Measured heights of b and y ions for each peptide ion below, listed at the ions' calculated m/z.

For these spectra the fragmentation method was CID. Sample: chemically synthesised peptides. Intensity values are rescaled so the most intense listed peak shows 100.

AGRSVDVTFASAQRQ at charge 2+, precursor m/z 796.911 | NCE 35
1007.527 Th, 100 (y9)
586.294 Th, 96 (b6)
732.881 Th, 77 (y13(2+))
723.876 Th, 33 (b14(2+))
908.458 Th, 18 (y8)
1122.554 Th, 11 (y10)
1308.654 Th, 11 (y12)
1004.516 Th, 10 (b10)
660.342 Th, 8 (y6)
685.363 Th, 7 (b7)
807.411 Th, 7 (y7)
589.305 Th, 7 (y5)
1290.644 Th, 6 (b13)
933.479 Th, 6 (b9)
1162.585 Th, 6 (b12)
1221.622 Th, 5 (y11)
1091.548 Th, 4 (b11)
467.243 Th, 4 (b9(2+))
471.267 Th, 3 (b5)
502.273 Th, 3 (y4)
285.167 Th, 3 (b3)
372.199 Th, 3 (b4)
611.315 Th, 3 (y11(2+))
761.392 Th, 2 (y14(2+))
303.178 Th, 2 (y2)
786.410 Th, 2 (b8)
431.236 Th, 1 (y3)
581.796 Th, 1 (b12(2+))
645.826 Th, 1 (b13(2+))
1446.745 Th, 1 (b14)
546.278 Th, 1 (b11(2+))
343.185 Th, 1 (b7(2+))
504.267 Th, 1 (y9(2+))
404.209 Th, 1 (y7(2+))

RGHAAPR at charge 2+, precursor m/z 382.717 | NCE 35
493.263 Th, 100 (b5)
608.326 Th, 60 (y6)
551.305 Th, 35 (y5)
175.119 Th, 25 (y1)
276.156 Th, 24 (y5(2+))
414.246 Th, 23 (y4)
590.316 Th, 21 (b6)
343.209 Th, 16 (y3)
304.667 Th, 15 (y6(2+))
272.172 Th, 14 (y2)
422.226 Th, 14 (b4)
351.189 Th, 12 (b3)
247.135 Th, 6 (b5(2+))
214.130 Th, 5 (b2)
295.662 Th, 4 (b6(2+))
211.617 Th, 3 (b4(2+))

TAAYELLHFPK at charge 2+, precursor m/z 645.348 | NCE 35
559.306 Th, 100 (y9(2+))
1046.531 Th, 69 (b9)
1046.567 Th, 69 (y8)
391.234 Th, 53 (y3)
883.504 Th, 47 (y7)
899.462 Th, 45 (b8)
754.461 Th, 37 (y6)
528.293 Th, 34 (y4)
244.129 Th, 32 (b3)
244.166 Th, 32 (y2)
523.769 Th, 29 (b9(2+))
523.787 Th, 29 (y8(2+))
1117.604 Th, 29 (y9)
594.824 Th, 20 (y10(2+))
762.403 Th, 8 (b7)
536.235 Th, 4 (b5)
407.193 Th, 4 (b4)
442.255 Th, 2 (y7(2+))
1143.583 Th, 1 (b10)
649.319 Th, 1 (b6)
450.235 Th, 1 (b8(2+))
572.295 Th, 1 (b10(2+))
1188.641 Th, 1 (y10)
377.734 Th, 1 (y6(2+))
641.377 Th, 1 (y5)
321.192 Th, 1 (y5(2+))
173.092 Th, 1 (b2)